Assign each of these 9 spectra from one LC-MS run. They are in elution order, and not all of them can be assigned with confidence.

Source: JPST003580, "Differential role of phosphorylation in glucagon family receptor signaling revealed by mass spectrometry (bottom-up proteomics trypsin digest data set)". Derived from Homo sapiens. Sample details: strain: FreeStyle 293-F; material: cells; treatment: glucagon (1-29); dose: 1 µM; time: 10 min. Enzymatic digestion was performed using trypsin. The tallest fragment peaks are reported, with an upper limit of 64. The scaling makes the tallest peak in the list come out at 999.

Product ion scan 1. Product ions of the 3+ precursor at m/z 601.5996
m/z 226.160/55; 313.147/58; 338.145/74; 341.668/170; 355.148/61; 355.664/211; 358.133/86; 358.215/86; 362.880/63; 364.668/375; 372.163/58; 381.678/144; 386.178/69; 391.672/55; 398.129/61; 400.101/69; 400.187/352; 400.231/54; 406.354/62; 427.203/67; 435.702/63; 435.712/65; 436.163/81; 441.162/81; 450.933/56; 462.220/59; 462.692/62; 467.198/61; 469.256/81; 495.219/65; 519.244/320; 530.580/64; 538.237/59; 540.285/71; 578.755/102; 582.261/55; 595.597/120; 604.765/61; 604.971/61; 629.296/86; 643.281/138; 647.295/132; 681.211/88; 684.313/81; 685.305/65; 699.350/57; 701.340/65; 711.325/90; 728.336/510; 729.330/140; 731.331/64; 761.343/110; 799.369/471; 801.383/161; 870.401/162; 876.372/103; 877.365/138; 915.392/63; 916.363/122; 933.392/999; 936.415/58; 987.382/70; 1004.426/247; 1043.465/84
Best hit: [+57.0215]-DSRPSQAAGDNQGDEAK (tentative); alternatively D[+57.0215]SRPSQAAGDNQGDEAK (speculative)
Same sequence; the site is what is uncertain.
Measured neutral mass: 1801.777 Da
Peak assignments (first sequence): b6-H2O^2 (355.664) | internal DNQ (358.133) | b6^2 (364.668) | y7-H2O^2 (372.163) | b7-NH3^2 (391.672) | b7^2 (400.187) | b8^2 (435.702) | y4 (462.220) | y9^2 (467.198) | internal RPSQ (469.256) | y5 (519.244) | y11^2 (538.237) | b11^2 (578.755) | b5-H2O (582.261) | precursor-H2O^3 (595.597) | y6-H2O (629.296) | y6 (647.295) | y14-H2O^2 (685.305) | b6 (728.336) | y7 (761.343) | b7 (799.369) | b8 (870.401) | y8 (876.372) | y9-H2O (915.392) | y9-NH3 (916.363) | y9 (933.392) | y10-NH3 (987.382) | y10 (1004.426)

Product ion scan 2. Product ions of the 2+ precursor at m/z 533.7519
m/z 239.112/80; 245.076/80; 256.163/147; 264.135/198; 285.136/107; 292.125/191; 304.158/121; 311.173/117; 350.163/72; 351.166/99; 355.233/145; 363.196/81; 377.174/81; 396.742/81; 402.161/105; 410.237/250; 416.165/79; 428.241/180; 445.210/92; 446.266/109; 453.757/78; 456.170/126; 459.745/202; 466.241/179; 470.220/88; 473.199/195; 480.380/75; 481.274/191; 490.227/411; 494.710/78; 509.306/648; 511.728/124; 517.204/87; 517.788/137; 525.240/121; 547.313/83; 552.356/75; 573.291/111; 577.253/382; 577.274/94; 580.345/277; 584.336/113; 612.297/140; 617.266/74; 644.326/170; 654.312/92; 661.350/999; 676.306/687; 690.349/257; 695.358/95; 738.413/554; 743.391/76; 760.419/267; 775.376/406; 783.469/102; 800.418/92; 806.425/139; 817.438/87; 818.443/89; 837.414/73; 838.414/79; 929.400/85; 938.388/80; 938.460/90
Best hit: [+57.0215]-AYVWDNNK (speculative)
Measured neutral mass: 1065.489 Da
Peak assignments: a2 (264.135) | b2 (292.125) | y4-NH3 (473.199) | y4 (490.227) | precursor-NH3^2 (525.240) | b4 (577.274) | y5 (676.306) | y6 (775.376)

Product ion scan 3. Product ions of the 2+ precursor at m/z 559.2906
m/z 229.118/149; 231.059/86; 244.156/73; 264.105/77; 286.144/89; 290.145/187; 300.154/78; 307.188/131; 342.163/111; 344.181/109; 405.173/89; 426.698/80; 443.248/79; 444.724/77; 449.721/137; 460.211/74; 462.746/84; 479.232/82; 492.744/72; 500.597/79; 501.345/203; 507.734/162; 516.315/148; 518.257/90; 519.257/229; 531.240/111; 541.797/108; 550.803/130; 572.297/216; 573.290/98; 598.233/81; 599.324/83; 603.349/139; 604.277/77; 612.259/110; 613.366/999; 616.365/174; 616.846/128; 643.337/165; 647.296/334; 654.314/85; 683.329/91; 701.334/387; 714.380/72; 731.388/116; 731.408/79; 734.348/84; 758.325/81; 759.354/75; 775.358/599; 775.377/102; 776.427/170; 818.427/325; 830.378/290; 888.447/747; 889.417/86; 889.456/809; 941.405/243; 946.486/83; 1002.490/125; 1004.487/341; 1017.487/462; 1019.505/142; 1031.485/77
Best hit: LDASDDGILAK (firm)
Theoretical neutral mass: 1116.5663 Da
Intensity explained: 20%
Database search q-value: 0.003
Protein match: Pyruvate dehydrogenase protein X component, mitochondrial (PDHX, O00330)
Protein positions: 102-112
Measured neutral mass: 1116.567 Da
Peak assignments: b2 (229.118) | b3 (300.154) | y5 (501.345) | y6 (616.365) | y7-NH3 (714.380) | y7 (731.388) | y8 (818.427) | y9 (889.456) | y10 (1004.487)

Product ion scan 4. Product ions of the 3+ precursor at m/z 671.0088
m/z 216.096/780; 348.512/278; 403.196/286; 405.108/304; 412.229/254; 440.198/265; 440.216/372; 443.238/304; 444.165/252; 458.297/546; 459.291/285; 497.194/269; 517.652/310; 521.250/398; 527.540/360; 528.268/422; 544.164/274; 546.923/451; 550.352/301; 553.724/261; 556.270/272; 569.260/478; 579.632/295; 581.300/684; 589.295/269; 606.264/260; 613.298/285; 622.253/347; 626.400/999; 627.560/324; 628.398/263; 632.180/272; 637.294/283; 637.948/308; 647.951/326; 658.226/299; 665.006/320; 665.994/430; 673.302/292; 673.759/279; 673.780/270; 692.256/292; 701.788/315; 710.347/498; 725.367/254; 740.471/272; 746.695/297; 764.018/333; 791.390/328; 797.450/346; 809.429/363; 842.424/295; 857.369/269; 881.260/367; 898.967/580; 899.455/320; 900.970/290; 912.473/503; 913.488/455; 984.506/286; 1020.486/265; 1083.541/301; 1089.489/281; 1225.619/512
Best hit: SQLTNEINQADTTHPLTK (good)
Theoretical neutral mass: 2010.0018 Da
Intensity explained: 18%
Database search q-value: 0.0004
Protein match: Exportin-7 (XPO7, Q9UIA9)
Protein positions: 156-173
Measured neutral mass: 2010.005 Da
Peak assignments: b2 (216.096) | y4 (458.297) | y11^2 (613.298) | precursor-H2O^3 (665.006) | b6 (673.302) | y13-H2O^2 (725.367) | y14^2 (791.390) | y7 (797.450) | y8 (912.473) | y11 (1225.619)

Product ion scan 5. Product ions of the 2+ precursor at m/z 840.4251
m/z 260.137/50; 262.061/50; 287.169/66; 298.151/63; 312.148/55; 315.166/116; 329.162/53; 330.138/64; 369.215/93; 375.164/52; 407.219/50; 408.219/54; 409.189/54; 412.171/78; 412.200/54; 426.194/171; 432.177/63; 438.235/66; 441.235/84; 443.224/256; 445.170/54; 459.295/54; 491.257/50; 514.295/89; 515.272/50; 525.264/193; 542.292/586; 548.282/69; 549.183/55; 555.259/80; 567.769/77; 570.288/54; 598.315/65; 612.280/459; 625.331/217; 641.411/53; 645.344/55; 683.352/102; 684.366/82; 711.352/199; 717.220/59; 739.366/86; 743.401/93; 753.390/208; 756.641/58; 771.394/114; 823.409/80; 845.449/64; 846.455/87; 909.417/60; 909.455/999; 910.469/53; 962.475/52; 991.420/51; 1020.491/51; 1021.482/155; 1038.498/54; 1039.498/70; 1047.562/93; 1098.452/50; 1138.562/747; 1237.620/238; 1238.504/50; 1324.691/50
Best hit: SNLQVTQPTVGM[+15.9949]NFK (firm)
Theoretical neutral mass: 1678.8349 Da
Intensity explained: 66%
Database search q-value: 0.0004
Protein match: Small ribosomal subunit protein eS17 (RPS17, P08708)
Protein positions: 115-129
Measured neutral mass: 1678.836 Da
Peak assignments: a3 (287.169) | b3 (315.166) | y3 (408.219) | b4-NH3 (426.194) | b4 (443.224) | y4-CH4SO (491.257) | a5 (514.295) | b5-NH3 (525.264) | b5 (542.292) | y5-CH4SO (548.282) | y4 (555.259) | y5 (612.280) | b6-H2O (625.331) | y12^2 (683.352) | y6 (711.352) | a7 (743.401) | b7-H2O (753.390) | b7 (771.394) | y8-CH4SO (845.449) | y8 (909.455) | y9-NH3 (1020.491) | y10 (1138.562) | y11 (1237.620)

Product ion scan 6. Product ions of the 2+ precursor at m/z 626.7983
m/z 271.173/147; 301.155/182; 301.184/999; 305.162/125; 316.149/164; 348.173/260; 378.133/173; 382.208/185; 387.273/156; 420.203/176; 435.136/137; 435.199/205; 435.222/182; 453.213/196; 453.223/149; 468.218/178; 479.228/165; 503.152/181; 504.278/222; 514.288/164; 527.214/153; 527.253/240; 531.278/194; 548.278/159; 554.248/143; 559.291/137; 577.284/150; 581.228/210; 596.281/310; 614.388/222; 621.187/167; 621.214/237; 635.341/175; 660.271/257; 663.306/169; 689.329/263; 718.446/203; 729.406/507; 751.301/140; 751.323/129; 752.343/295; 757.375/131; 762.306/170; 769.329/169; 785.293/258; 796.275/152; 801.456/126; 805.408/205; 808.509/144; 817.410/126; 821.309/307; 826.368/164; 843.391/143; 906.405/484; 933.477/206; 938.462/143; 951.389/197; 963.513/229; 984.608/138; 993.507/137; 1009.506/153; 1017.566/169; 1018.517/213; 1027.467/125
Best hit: EC[+57.0215]YADLSLPGK (fair)
Measured neutral mass: 1251.582 Da
Peak assignments: y3 (301.184) | b3-H2O (435.136) | y6 (614.388) | b5-H2O (621.187) | y7 (729.406) | b7-H2O (821.309) | y9 (963.513)

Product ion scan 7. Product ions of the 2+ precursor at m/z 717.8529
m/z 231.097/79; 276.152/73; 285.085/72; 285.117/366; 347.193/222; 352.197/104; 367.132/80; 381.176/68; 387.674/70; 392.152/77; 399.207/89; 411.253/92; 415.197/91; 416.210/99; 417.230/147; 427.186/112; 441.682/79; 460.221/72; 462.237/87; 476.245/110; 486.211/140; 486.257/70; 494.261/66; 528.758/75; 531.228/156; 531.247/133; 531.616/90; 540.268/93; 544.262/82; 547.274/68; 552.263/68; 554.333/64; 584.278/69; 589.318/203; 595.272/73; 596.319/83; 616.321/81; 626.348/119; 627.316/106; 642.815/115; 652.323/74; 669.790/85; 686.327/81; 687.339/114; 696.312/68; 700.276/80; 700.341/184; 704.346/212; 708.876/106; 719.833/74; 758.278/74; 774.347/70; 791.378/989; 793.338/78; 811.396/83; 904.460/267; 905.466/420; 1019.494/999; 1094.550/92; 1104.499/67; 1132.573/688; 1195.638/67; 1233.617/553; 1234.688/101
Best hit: [+57.0215]-GSTLDLSDLEAEK (fair)
Measured neutral mass: 1433.691 Da
Peak assignments: y2 (276.152) | b3-H2O (285.117) | y3 (347.193) | b4 (416.210) | b5 (531.247) | y5 (589.318) | y12-NH3^2 (652.323) | y6 (704.346) | y7-NH3 (774.347) | y7 (791.378) | y8 (904.460) | y9 (1019.494) | y10 (1132.573) | y11 (1233.617)

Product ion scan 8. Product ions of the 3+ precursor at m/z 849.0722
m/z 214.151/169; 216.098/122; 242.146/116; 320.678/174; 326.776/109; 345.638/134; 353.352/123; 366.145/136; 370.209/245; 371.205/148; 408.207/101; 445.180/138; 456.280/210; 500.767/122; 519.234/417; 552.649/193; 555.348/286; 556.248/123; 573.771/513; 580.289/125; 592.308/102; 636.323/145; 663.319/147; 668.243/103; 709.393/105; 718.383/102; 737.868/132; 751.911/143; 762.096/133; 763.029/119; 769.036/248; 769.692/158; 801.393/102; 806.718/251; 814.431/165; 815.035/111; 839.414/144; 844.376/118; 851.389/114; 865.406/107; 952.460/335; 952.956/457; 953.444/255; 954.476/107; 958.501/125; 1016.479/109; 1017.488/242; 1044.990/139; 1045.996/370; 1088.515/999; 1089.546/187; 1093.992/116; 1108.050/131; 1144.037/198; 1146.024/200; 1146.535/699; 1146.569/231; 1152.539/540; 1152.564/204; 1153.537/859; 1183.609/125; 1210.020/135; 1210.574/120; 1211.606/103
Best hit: no reliable match
Measured neutral mass: 2544.195 Da

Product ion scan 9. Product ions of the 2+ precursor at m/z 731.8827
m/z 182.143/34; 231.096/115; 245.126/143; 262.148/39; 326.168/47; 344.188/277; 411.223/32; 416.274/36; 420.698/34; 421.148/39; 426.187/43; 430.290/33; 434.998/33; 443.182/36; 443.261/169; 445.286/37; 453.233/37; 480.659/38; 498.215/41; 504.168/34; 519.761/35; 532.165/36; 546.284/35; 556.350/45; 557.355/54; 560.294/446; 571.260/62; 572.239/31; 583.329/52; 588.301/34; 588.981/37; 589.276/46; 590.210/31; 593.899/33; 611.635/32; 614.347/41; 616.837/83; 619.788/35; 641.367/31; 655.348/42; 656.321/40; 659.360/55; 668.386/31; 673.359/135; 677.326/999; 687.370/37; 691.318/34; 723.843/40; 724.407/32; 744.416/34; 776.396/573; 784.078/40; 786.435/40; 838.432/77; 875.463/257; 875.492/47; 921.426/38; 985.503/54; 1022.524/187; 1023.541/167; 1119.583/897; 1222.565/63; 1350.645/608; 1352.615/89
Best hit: TELPFVVPFEER (firm)
Theoretical neutral mass: 1461.7504 Da
Intensity explained: 54%
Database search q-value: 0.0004
Protein match: Ubiquitin-protein ligase E3C (UBE3C, Q15386)
Protein positions: 687-698
Measured neutral mass: 1461.751 Da
Peak assignments: b2 (231.096) | internal PF (245.126) | b3-H2O (326.168) | y9^2 (560.294) | b5 (588.301) | y10^2 (616.837) | y5 (677.326) | b6 (687.370) | y6 (776.396) | b7 (786.435) | y7 (875.463) | y8 (1022.524) | y9 (1119.583)